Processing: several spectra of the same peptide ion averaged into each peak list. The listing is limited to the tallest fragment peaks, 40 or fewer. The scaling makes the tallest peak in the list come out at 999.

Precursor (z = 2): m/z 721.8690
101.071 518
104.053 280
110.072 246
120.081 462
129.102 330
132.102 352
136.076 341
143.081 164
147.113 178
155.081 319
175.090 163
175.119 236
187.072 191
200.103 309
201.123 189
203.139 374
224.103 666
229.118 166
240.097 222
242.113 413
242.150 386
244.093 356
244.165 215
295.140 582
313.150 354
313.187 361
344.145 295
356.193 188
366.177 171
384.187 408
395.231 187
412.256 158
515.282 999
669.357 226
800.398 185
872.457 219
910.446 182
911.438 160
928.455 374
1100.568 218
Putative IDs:
* QALVEQMQPGSAAL - confident
Intensity explained: 53%
Backbone bonds with an ion: 8 of 13
Order taken from the database: Q1-A2, E5-Q6, P9-A12
What each peak is:
101.071 518 <a1>
104.053 280 <Imm-M>
110.072 246 <?>
120.081 462 <?>
129.102 330 <?>
132.102 352 <y1>
136.076 341 <?>
143.081 164 <?>
147.113 178 <?>
155.081 319 <?>
175.090 163 <?>
175.119 236 <?>
187.072 191 <?>
200.103 309 <b2>
201.123 189 <?>
203.139 374 <y2>
224.103 666 <int PGS-18>
229.118 166 <?>
240.097 222 <?>
242.113 413 <int PGS>
242.150 386 <?>
244.093 356 <?>
244.165 215 <?>
295.140 582 <?>
313.150 354 <int PGSA>
313.187 361 <b3>
344.145 295 <?>
356.193 188 <?>
366.177 171 <?>
384.187 408 <int PGSAA>
395.231 187 <b4-17>
412.256 158 <b4>
515.282 999 <y6>
669.357 226 <b6>
800.398 185 <b7>
872.457 219 <?>
910.446 182 <b8-18>
911.438 160 <b8-18 isotope>
928.455 374 <b8>
1100.568 218 <?>

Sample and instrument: The sample was taken from Escherichia coli. The method of fragmentation was HCD.